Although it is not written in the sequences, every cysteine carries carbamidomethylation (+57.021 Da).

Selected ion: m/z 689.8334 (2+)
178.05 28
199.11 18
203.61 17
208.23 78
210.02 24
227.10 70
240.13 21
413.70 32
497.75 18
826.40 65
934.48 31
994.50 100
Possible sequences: {"SAPEPAPEPAGEAR": "60%"}
Observed mass: 1377.652 Da
Ions assigned:
199.11 → internal-PE-CO
227.10 → internal-PE
413.70 → y8(2+)
497.75 → y10(2+)
826.40 → y8
994.50 → y10

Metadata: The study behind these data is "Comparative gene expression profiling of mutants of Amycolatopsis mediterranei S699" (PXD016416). Source species: Amycolatopsis mediterranei S699. Recorded for this sample: material: cells. Proteolytic enzyme: trypsin. Tandem mass spectra were obtained on Q Exactive.